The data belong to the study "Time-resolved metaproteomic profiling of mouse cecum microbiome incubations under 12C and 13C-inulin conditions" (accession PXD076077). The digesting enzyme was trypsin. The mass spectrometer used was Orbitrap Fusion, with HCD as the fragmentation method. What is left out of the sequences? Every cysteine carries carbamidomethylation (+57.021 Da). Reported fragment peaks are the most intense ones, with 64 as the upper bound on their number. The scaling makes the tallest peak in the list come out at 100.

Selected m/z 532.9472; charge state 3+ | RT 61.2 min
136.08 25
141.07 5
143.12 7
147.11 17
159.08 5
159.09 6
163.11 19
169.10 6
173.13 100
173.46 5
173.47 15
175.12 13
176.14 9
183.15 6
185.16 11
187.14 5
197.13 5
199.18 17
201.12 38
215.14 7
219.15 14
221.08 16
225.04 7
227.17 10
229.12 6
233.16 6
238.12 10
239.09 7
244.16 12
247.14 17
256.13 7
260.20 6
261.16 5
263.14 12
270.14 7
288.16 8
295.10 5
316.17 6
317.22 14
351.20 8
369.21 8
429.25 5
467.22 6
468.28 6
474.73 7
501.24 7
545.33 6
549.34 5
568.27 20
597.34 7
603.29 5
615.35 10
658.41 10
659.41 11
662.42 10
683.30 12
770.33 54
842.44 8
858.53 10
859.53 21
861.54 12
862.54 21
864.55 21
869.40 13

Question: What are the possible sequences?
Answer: VFIPASLVSDTYER - 0.99

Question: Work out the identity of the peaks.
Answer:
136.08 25 immonium Y
141.07 5 ?
143.12 7 ?
147.11 17 ?
159.08 5 ?
159.09 6 ?
163.11 19 ?
169.10 6 ?
173.13 100 ?
173.46 5 ?
173.47 15 ?
175.12 13 y1
176.14 9 ?
183.15 6 ?
185.16 11 ?
187.14 5 ?
197.13 5 ?
199.18 17 ?
201.12 38 ?
215.14 7 ?
219.15 14 a2
221.08 16 ?
225.04 7 ?
227.17 10 ?
229.12 6 ?
233.16 6 ?
238.12 10 int PAS-H2O
239.09 7 ?
244.16 12 ?
247.14 17 b2
256.13 7 int PAS
260.20 6 ?
261.16 5 ?
263.14 12 ?
270.14 7 ?
288.16 8 ?
295.10 5 ?
316.17 6 ?
317.22 14 ?
351.20 8 ?
369.21 8 int IPAS
429.25 5 int FIPA
467.22 6 y3
468.28 6 int PASLV
474.73 7 ?
501.24 7 ?
545.33 6 ?
549.34 5 ?
568.27 20 y4
597.34 7 b6-H2O
603.29 5 ?
615.35 10 b6
658.41 10 ?
659.41 11 ?
662.42 10 ?
683.30 12 y5
770.33 54 y6
842.44 8 ?
858.53 10 ?
859.53 21 ?
861.54 12 ?
862.54 21 ?
864.55 21 ?
869.40 13 y7